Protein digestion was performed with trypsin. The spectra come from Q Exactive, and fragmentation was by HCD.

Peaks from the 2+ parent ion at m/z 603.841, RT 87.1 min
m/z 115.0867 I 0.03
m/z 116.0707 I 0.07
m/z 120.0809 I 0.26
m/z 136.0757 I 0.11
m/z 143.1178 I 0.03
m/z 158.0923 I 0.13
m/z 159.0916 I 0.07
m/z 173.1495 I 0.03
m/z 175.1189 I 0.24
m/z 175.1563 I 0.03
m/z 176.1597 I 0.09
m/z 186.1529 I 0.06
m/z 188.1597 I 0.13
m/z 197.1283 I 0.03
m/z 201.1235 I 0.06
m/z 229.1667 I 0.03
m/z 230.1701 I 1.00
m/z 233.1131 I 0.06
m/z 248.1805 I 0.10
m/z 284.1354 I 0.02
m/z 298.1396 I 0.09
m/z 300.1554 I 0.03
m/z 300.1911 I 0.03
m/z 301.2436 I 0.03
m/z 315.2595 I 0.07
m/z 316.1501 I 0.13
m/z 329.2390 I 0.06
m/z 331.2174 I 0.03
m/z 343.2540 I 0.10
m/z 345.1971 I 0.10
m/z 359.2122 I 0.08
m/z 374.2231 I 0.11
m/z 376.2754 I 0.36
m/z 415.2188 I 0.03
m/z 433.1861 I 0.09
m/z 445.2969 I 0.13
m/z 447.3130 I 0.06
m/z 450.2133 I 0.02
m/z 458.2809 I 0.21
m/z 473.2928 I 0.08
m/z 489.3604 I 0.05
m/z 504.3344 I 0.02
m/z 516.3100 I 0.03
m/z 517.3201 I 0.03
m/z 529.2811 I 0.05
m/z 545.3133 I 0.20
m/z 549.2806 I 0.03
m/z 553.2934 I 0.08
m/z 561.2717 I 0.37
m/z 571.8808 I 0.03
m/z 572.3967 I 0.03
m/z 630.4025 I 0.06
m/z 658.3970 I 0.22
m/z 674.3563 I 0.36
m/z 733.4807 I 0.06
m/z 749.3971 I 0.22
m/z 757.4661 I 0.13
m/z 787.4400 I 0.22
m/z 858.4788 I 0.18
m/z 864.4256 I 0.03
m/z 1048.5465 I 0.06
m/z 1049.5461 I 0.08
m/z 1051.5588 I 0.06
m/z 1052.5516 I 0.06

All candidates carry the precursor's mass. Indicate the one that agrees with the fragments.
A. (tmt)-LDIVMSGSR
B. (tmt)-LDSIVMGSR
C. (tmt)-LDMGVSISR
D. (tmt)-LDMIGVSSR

B, peptide (tmt)-LDSIVMGSR.

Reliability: 0.99
Interpreted peaks:
mz,ion
175.12,y1
450.21,y4
549.28,y5
749.40,y7
864.43,y8
343.25,b1
458.28,b2
545.31,b3
658.40,b4
757.47,b5
158.09,y1-17
433.19,y4-17
315.26,a1
517.32,a3
630.40,a4
298.14,internal DSI-18
300.19,internal SIV
316.15,internal DSI
415.22,internal DSIV
230.17,cleaved tag